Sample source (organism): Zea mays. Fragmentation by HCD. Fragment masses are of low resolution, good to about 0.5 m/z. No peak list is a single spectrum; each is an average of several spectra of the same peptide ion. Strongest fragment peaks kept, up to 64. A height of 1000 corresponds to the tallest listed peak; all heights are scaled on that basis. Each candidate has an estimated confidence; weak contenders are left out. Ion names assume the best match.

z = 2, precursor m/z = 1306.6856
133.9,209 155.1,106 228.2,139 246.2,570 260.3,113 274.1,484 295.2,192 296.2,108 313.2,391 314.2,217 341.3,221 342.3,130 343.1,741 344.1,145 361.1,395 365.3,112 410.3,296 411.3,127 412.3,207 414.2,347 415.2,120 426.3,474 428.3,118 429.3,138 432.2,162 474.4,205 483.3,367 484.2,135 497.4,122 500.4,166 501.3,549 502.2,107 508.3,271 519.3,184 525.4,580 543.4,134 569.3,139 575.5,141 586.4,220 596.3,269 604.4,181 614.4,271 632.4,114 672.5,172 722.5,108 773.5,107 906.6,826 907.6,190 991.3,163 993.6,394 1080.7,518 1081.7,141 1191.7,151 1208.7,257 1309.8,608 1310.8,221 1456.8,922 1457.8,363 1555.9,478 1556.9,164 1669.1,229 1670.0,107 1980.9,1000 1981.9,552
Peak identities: {"a2": 246.2, "y2": 260.3, "b2": 274.1, "b3-H2O": 343.1, "b3": 361.1, "b4-H2O": 414.2, "b4-H2O iso1": 415.2, "b4": 432.2, "y4": 474.4, "b5-H2O": 501.3, "b5-H2O iso1": 502.2, "b5": 519.3, "y5": 575.5, "a6": 604.4, "b6-H2O": 614.4, "b6": 632.4, "y6": 722.5, "y8": 906.6, "y8 iso1": 907.6, "y18^2": 991.3, "y9": 993.6, "y10": 1080.7, "y10 iso1": 1081.7, "y11-NH3": 1191.7, "y11": 1208.7, "y12": 1309.8, "y12 iso1": 1310.8, "y13": 1456.8, "y13 iso1": 1457.8, "y14": 1555.9, "y14 iso1": 1556.9, "y15": 1669.1, "y15 iso1": 1670.0}
Best hit: C(+57.02)LSASIPSQLVFTQSSPSFTTLLK
Posterior probability: 99%
Could also be: none in contention
Elemental formula: C117H190N28O37S | Share of listed intensity explained: 58% | Residues the ladder does not order: C1-L2, P7-Q9, P17-S18, T21-L22, L23-K24